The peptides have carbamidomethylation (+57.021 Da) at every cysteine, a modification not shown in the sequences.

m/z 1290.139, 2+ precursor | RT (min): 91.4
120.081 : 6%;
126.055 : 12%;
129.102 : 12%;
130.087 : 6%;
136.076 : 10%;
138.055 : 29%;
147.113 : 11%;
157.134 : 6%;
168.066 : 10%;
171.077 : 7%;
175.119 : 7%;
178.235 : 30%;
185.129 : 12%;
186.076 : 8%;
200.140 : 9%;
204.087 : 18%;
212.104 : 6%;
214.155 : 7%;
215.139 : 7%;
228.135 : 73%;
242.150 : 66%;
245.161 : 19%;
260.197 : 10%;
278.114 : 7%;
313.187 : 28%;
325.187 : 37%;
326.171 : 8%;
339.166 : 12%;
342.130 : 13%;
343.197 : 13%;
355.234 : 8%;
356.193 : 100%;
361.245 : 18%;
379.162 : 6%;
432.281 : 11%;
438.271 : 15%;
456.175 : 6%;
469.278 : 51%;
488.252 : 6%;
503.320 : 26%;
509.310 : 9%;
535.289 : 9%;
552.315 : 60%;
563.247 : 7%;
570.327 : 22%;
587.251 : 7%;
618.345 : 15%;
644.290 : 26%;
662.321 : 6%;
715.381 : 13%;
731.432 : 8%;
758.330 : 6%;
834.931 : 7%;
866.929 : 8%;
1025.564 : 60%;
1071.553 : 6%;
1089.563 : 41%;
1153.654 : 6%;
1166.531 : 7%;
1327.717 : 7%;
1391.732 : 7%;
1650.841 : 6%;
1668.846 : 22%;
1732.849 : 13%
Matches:
1. (carb)-AIQLTYNPDESSKPNM(ox)IDAATLK | 70%
2. (carb)-AIQLTYNPDESSKP(ox)NMIDAATLK | 15%
Protein's organism: Homo sapiens
Precursor neutral mass: 2578.263 Da
Peak annotations for the first candidate:
y1: 147.113
y2: 260.197
y3: 361.245
y4: 432.281
y5: 503.320
y6: 618.345
y7: 731.432
y10: 1089.563
y13: 1391.732
y16: 1732.849
y16++: 866.929
b2: 228.135
b3: 356.193
b4: 469.278
b5: 570.327
y1-H2O: 129.102
y1-NH3: 130.087
y10-CH4SO: 1025.564
y10-H2O: 1071.553
y11-CH4SO: 1153.654
y13-CH4SO: 1327.717
y16-CH4SO: 1668.846
y16-CH4SO++: 834.931
b3-NH3: 339.166
b5-H2O: 552.315
b6-H2O: 715.381
a2: 200.140
internal-NP: 212.104
internal-IQ-CO: 214.155
internal-LT: 215.139
internal-IQ: 242.150
internal-YN: 278.114
internal-SKP: 313.187
internal-QLT-H2O: 325.187
internal-PDE: 342.130
internal-QLT: 343.197
internal-IQL: 355.234
internal-TYN: 379.162
internal-NPDE: 456.175
internal-PNM(ox)ID: 587.251
internal-PDESSK: 644.290
imm. Y: 136.076

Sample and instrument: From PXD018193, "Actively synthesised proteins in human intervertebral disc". Sample organism: Homo sapiens. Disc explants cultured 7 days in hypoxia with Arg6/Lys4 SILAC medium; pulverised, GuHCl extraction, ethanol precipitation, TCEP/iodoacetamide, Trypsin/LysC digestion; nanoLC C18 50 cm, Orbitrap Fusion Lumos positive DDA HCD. Sample conditions: material: nucleus pulposus; treatment: ex vivo explant culture with heavy arginine and lysine in hypoxia (1% oxygen); time: 7 days; medium: arginine- and lysine-free alpha-MEM with 10% dialysed FBS, Arg6 and Lys4. Proteins were cut into peptides with trypsin. Run on Orbitrap Fusion Lumos, fragmented with HCD.